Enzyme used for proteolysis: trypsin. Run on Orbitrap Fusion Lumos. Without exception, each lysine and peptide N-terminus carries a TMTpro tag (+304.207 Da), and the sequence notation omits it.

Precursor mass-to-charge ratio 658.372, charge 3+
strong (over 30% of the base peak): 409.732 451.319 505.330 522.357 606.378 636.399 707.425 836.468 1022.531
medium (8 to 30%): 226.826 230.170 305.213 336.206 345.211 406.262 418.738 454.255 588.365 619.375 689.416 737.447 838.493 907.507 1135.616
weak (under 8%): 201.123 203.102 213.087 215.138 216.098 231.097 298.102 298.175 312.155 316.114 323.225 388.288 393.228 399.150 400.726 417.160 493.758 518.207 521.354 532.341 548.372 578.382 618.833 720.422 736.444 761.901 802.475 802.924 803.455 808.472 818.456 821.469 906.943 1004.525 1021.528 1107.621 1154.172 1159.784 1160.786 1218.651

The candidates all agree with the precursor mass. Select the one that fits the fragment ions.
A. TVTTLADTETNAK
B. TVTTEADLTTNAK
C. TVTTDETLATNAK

Candidate B: TVTTEADLTTNAK.

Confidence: very high
Fragment ions:
mz,ion
451.319,y1
522.357,y2
636.399,y3
737.447,y4
838.493,y5
406.262,b1
505.330,b2
606.378,b3
707.425,b4
836.468,b5
907.507,b6
1022.531,b7
1135.616,b8
619.375,y3-17
720.422,y4-17
821.469,y5-17
588.365,b3-18
689.416,b4-18
818.456,b5-18
1004.525,b7-18
1218.651,b9-18
578.382,a3
808.472,a5
1107.621,a8
201.123,VT internal
203.102,TT internal
213.087,TE-18 internal
215.138,LT internal
216.098,TN internal
231.097,TE internal
298.102,EAD-18 internal
316.114,EAD internal
417.160,TEAD internal
305.213,intact tag